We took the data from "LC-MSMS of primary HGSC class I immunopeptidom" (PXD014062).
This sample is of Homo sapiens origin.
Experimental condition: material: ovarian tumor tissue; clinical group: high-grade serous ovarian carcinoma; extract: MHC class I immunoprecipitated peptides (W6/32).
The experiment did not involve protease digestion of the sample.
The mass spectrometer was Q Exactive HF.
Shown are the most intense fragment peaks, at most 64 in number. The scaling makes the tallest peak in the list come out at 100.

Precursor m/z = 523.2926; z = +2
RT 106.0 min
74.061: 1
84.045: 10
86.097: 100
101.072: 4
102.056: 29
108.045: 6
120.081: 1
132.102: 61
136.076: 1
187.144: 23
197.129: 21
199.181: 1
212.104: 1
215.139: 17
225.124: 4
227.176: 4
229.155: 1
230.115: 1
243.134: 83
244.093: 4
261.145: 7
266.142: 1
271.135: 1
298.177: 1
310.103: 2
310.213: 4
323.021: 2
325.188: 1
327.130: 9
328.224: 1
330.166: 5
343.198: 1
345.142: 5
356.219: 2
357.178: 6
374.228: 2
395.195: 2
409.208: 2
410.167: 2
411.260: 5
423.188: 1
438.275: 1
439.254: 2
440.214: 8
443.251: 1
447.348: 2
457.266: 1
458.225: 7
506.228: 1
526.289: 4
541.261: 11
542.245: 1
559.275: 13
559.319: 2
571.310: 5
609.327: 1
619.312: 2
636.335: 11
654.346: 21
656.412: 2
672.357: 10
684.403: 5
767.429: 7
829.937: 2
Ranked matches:
  ISEQTLLEL (favoured)
  TLIENLTEI (outside chance)
  TLIENTLEI (outside chance)
Measured neutral mass: 1044.571 Da
Labelled peaks, assuming the first:
ion	m/z
y(1)	132.102
y(2)	261.145
y(3)	374.228
b(3)	330.166
b(4)	458.225
b(5)	559.275
b(6)	672.357
y(2)-H2O	243.134
y(3)-H2O	356.219
b(4)-H2O	440.214
b(5)-H2O	541.261
b(5)-NH3	542.245
b(6)-H2O	654.346
b(7)-H2O	767.429
internal-TL-CO	187.144
internal-TL-H2O	197.129
internal-LL-CO	199.181
internal-QT-H2O	212.104
internal-TL	215.139
internal-LL	227.176
internal-QT	230.115
internal-TLL-H2O	310.213
internal-QTL-H2O	325.188
internal-SEQ-H2O	327.130
internal-TLL	328.224
internal-QTL	343.198
internal-SEQ	345.142
internal-TLLE	457.266
immonium T	74.061
immonium E-H2O	84.045
immonium L/I	86.097
immonium Q	101.072
immonium E	102.056